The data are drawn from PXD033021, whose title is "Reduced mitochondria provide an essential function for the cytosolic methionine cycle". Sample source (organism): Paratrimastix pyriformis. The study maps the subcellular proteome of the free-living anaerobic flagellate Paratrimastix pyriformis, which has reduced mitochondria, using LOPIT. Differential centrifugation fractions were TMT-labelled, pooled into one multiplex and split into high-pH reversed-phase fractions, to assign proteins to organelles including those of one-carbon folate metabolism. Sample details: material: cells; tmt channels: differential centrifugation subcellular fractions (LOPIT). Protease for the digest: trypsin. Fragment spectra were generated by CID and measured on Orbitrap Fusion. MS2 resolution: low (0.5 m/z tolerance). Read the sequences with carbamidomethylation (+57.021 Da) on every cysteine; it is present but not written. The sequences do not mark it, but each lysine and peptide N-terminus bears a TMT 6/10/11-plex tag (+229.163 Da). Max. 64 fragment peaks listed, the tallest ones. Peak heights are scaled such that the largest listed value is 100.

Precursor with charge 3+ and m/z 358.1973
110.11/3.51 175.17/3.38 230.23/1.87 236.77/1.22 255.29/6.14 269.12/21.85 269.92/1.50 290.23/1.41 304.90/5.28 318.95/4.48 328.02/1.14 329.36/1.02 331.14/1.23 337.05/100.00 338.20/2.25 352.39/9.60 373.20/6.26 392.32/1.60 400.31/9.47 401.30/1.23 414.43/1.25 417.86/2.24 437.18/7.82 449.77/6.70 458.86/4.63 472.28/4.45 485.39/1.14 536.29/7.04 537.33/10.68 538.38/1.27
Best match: VAHVM[Oxidation]DR - secure, 99%
Modifications: oxidation on M5
Calculated monoisotopic mass: 1071.5698 Da
Explained intensity: 81%
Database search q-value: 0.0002
Protein: MIP plasma membrane transporter (PAPYR_6972, A0ABQ8UE09)
Organism: Paratrimastix pyriformis
Observed mass: 1071.570 Da
Ion assignments:
110.11/3.51[immonium H] 175.17/3.38[y_1] 230.23/1.87[?] 236.77/1.22[?] 255.29/6.14[?] 269.12/21.85[y_4(2+) or b_3(2+)] 269.92/1.50[?] 290.23/1.41[?] 304.90/5.28[?] 318.95/4.48[b_4(2+)] 328.02/1.14[?] 329.36/1.02[?] 331.14/1.23[?] 337.05/100.00[y_5(2+)] 338.20/2.25[?] 352.39/9.60[parent-H2O(3+)] 373.20/6.26[?] 392.32/1.60[?] 400.31/9.47[b_2] 401.30/1.23[b_2 isotope] 414.43/1.25[?] 417.86/2.24[?] 437.18/7.82[y_3] 449.77/6.70[b_6(2+)] 458.86/4.63[?] 472.28/4.45[?] 485.39/1.14[?] 536.29/7.04[y_4] 537.33/10.68[b_3] 538.38/1.27[b_3 isotope]